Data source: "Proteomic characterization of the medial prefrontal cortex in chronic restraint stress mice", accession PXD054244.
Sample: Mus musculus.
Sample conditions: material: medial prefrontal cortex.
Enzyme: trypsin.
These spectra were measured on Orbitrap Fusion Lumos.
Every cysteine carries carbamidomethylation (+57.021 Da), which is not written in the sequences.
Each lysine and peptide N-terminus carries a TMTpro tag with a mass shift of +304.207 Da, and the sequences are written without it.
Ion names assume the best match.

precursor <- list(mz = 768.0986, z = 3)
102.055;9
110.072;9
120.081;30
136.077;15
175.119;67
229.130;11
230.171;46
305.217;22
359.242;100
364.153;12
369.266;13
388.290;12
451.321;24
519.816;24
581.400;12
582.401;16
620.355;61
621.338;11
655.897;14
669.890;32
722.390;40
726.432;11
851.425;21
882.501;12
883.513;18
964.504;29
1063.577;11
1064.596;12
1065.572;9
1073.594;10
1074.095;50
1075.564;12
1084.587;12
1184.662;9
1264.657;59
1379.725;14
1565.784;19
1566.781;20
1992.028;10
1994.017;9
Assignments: {"175.119": "y1 +R", "359.242": "y3 +IA", "621.338": "y5 +FD", "722.390": "y6 +T", "851.425": "y7 +E", "964.504": "y8 +I", "1063.577": "y9 +V", "1264.657": "y11 +SN", "369.266": "b1(2+) +K", "519.816": "b3(2+) +WD", "620.355": "b5(2+) +SN", "669.890": "b6(2+) +V", "726.432": "b7(2+) +I", "1064.596": "b13(2+)", "229.130": "y2-NH3", "364.153": "int(TFD)", "102.055": "immonium E", "120.081": "immonium F", "305.217": "intact tag"}
Peptide matches:
* KWDSNVIETFDIAR	0.99
Mods: only the fixed ones
Elemental formula: C92[13C]14H166N22[15N]4O30
Theoretical neutral mass: 2301.2614 Da
Precursor error: +5.4 ppm
Intensity explained: 62%
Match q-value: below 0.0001
From protein: START domain-containing protein 10 (Stard10, Q9JMD3)
Residues: 94-107
Species: Mus musculus
Measured neutral mass: 2301.274 Da
Order taken from the database: W2-D3, S4-N5, F10-D11, I12-A13